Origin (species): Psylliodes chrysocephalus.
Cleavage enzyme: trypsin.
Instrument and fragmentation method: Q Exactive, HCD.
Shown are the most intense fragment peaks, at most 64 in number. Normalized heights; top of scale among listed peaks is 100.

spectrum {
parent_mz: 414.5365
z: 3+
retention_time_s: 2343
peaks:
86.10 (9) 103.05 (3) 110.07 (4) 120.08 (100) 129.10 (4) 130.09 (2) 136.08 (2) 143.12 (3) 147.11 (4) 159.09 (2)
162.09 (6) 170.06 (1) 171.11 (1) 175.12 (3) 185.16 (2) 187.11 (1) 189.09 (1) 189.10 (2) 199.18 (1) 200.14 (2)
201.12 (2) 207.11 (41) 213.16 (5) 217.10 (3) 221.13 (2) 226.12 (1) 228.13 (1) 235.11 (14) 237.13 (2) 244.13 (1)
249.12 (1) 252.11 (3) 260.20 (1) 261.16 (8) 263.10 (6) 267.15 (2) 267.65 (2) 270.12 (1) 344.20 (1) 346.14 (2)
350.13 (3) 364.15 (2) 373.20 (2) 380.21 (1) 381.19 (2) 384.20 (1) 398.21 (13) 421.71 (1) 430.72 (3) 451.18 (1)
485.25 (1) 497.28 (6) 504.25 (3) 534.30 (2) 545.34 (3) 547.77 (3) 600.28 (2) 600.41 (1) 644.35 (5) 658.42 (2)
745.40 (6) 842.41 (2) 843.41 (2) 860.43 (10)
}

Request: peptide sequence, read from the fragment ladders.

In neutral form, the 3+ precursor at m/z 414.5365 has a mass of 1240.588 Da.

For the y series, read from the C-terminus and start from water plus a proton (19.018):
y1 147.11: +128.09 = K
y2 261.16: +114.05 = N
y3 398.21: +137.05 = H
y4 497.28: +99.07 = V
y5 644.35: +147.07 = F
y6 745.40: +101.05 = T
y7 860.43: +115.03 = D
How far from the last y ion to MH+? 381.16 = a stretch that the mass alone does not identify

Together the steps give [gap 381.16]DTFVHNK, with each open stretch written as its mass.

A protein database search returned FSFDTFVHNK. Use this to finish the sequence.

381.16: FSF, 381.169 by calculation
Calculated mass 1240.588 Da; observed 1240.588 Da.

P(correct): 0.99
Fragment ions: y1 +K = 147.11 | y2 +N = 261.16 | y3 +H = 398.21 | y4 +V = 497.28 | y5 +F = 644.35 | y6 +T = 745.40 | y6(2+) = 373.20 | y7 +D = 860.43 | y7(2+) = 430.72 | y8(2+) +F = 504.25 | y9(2+) +S = 547.77 | b2 +FS = 235.11 | y1-H2O = 129.10 | y1-NH3 = 130.09 | y2-NH3 = 244.13 | y3-H2O = 380.21 | y3-NH3 = 381.19 | y7-H2O = 842.41 | y7-H2O(2+) = 421.71 | a2 = 207.11 | int TF-CO = 221.13 | int VH = 237.13 | int TF = 249.12 | int HN = 252.11 | int FD = 263.10 | int FDT-H2O = 346.14 | int SFD = 350.13 | int FDT = 364.15 | int FVH = 384.20 | int SFDT = 451.18 | int TFVH = 485.25 | immonium H = 110.07 | immonium F = 120.08